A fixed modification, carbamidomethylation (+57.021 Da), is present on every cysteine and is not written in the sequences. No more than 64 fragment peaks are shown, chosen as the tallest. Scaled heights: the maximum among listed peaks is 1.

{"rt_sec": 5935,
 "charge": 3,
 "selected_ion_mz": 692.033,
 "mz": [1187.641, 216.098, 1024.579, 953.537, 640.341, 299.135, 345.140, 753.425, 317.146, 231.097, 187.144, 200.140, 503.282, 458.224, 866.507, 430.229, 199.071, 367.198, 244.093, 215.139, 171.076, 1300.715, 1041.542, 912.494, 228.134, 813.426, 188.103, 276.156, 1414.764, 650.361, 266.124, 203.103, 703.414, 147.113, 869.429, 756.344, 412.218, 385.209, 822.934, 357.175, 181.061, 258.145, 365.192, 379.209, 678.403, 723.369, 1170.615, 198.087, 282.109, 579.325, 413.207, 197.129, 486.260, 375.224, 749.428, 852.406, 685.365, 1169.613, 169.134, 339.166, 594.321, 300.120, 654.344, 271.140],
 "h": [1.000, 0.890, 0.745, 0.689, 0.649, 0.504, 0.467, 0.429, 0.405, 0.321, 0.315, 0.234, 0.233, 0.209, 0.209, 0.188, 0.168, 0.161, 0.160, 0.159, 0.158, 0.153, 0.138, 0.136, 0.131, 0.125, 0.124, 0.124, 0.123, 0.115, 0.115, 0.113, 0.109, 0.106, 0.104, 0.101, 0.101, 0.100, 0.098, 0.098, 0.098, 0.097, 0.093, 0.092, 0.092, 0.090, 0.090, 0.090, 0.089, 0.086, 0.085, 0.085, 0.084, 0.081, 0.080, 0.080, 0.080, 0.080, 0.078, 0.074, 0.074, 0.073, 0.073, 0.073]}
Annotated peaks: [(147.113, "y1"), (276.156, "y2"), (375.224, "y3"), (503.282, "y4"), (640.341, "y5"), (753.425, "y6"), (866.507, "y7"), (953.537, "y8"), (1024.579, "y9"), (1187.641, "y10"), (594.321, "y10++"), (1300.715, "y11"), (1414.764, "y12"), (822.934, "y14++"), (216.098, "b2"), (317.146, "b3"), (430.229, "b4"), (258.145, "y2-H2O"), (486.260, "y4-NH3"), (1170.615, "y10-NH3"), (198.087, "b2-H2O"), (199.071, "b2-NH3"), (299.135, "b3-H2O"), (300.120, "b3-NH3"), (412.218, "b4-H2O"), (413.207, "b4-NH3"), (756.344, "b7-H2O"), (869.429, "b8-H2O"), (188.103, "a2"), (187.144, "internal TI-CO"), (197.129, "internal TI-H2O"), (200.140, "internal NI-CO"), (203.103, "internal TE-CO"), (215.139, "internal TI"), (228.134, "internal NI"), (231.097, "internal TE"), (244.093, "internal EN"), (266.124, "internal HQ"), (339.166, "internal ENI-H2O"), (345.140, "internal TEN"), (357.175, "internal ENI"), (365.192, "internal HQV"), (379.209, "internal IHQ"), (458.224, "internal ITEN")]
Likeliest peptide: TNTITENIYASIIHQVEK
Reliability: almost certain, 99%
Mods: none
Chemical formula: C91H148N24O31
Calculated mass: 2073.0742 Da
Cleavages seen: 15 of 17
Neutral mass: 2073.077 Da
Stretches of unproven order: T1-N2, T5-E6

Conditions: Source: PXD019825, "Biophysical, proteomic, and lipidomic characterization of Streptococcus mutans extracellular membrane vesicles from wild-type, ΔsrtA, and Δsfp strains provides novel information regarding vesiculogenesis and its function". Sample: Streptococcus mutans serotype C. Experimental condition: material: cytoplasmic membrane; medium: Terleckyj defined medium; genotype: srtA deletion. The digestion used trypsin. Spectra from Q Exactive HF.